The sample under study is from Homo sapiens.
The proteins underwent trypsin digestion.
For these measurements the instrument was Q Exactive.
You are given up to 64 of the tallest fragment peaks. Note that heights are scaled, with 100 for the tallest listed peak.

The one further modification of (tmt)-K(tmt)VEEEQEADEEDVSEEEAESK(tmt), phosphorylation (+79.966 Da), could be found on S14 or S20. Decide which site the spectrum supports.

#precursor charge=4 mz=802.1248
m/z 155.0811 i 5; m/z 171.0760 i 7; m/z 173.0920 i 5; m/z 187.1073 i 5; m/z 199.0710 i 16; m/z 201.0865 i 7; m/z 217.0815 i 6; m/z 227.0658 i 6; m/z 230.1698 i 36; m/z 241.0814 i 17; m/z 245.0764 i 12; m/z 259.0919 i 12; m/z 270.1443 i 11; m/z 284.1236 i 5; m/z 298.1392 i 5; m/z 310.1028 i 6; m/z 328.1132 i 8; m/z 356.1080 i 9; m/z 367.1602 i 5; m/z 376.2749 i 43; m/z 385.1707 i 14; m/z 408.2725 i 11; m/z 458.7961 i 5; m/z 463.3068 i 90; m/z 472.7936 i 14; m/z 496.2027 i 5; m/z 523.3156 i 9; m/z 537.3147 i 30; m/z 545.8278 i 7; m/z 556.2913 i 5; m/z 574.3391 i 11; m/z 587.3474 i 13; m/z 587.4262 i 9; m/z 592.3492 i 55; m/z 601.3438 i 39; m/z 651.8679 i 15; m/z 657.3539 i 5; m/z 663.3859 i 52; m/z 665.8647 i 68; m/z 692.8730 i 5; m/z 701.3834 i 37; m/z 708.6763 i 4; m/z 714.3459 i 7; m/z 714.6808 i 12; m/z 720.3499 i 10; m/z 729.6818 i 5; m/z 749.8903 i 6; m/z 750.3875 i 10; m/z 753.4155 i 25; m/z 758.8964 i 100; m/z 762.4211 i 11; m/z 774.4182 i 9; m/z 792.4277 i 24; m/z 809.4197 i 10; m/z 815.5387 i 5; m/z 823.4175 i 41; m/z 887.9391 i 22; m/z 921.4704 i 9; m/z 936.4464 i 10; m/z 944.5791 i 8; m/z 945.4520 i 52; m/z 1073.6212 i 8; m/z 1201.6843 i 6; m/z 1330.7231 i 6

y_2 at 463.3068, y_4 at 663.3859 and y_5 at 792.4277 can be matched with the modification on S14, but not with it on S20. The modification lies on S14, hence (tmt)-K(tmt)VEEEQEADEEDVS(ph)EEEAESK(tmt).

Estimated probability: 0.99
Interpreted peaks: {"internal EA-CO": 173.0920, "internal ES-H2O": 199.0710, "internal EA": 201.0865, "internal ES": 217.0815, "internal DE-H2O": 227.0658, "tag ion": 230.1698, "internal EE-H2O": 241.0814, "internal DE": 245.0764, "internal EE": 259.0919, "y_1": 376.2749, "b_3++": 408.2725, "y_2": 463.3068, "b_4++": 472.7936, "b_5++": 537.3147, "y_3-H2O": 574.3391, "b_1": 587.4262, "y_3": 592.3492, "b_6++": 601.3438, "b_7-NH3++": 657.3539, "y_4": 663.3859, "b_7++": 665.8647, "b_8-NH3++": 692.8730, "b_8++": 701.3834, "b_9-H2O++": 749.8903, "b_9-NH3++": 750.3875, "b_9++": 758.8964, "y_5-H2O": 774.4182, "y_5": 792.4277, "b_3": 815.5387, "b_10++": 823.4175, "b_11++": 887.9391, "y_6": 921.4704, "b_12-H2O++": 936.4464, "b_4": 944.5791, "b_12++": 945.4520, "b_5": 1073.6212, "b_6": 1201.6843, "b_7": 1330.7231}